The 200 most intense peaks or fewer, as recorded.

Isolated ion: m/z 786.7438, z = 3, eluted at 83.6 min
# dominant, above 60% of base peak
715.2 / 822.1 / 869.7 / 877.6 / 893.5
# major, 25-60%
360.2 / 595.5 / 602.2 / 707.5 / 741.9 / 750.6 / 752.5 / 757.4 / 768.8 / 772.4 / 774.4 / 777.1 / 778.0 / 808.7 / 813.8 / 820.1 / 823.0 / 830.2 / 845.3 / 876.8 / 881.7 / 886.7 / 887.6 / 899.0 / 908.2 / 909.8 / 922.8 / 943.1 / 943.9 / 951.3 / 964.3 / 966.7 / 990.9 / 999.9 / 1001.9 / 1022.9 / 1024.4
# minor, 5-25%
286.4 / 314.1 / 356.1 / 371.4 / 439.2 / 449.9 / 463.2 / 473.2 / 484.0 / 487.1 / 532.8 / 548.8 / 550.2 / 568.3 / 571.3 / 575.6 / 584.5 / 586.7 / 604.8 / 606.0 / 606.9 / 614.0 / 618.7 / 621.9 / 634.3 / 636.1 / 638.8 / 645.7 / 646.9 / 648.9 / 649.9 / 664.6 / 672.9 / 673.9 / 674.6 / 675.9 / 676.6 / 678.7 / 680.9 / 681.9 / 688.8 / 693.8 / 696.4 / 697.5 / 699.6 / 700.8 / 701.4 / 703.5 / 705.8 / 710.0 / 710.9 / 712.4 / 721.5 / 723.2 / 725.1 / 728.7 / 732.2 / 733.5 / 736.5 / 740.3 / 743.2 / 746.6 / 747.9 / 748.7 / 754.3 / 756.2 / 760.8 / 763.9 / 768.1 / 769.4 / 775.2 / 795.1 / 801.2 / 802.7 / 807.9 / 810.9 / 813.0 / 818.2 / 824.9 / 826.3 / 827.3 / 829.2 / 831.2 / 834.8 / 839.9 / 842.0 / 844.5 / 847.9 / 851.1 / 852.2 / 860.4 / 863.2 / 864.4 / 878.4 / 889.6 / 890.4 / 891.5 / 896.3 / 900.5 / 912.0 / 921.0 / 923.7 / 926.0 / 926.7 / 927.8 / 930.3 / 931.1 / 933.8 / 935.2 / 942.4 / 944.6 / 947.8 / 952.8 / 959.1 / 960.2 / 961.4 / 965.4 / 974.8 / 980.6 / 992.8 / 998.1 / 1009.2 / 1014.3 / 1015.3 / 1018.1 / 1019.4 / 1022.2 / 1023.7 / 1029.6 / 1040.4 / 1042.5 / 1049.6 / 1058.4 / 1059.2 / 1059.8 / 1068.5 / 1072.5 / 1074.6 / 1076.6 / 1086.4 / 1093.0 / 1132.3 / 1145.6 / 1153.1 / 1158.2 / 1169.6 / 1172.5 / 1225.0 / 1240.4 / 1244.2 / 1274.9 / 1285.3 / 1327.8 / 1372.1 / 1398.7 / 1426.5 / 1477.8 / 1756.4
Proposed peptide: ELLTEEPIDKPTFGSVELGQR, 99%
Error: -0.8 ppm
Matched intensity: 17%
Bond coverage: 13 of 20
Neutral mass: 2357.210 Da
Order not shown by the fragments: E1-L2, I8-D9, P11-F13, G14-S15, G19-R21
Peak identities: 360.2 is y3; 473.2 is y4; 602.2 is y5; 701.4 is y6; 845.3 is y8; 595.5 is y11^2; 774.4 is y14^2; 822.1 is y15^2; 886.7 is y16^2; 951.3 is y17^2; 1001.9 is y18^2; 1058.4 is y19^2; 356.1 is b3; 715.2 is b6; 1040.4 is b9; 757.4 is b13^2; 829.2 is b15^2; 943.9 is b17^2; 999.9 is b18^2

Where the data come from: Proteolysis: trypsin. Peptides were fragmented with CID and the spectra were recorded on Orbitrap Fusion Lumos. Fragment masses are of low resolution, good to about 0.5 m/z.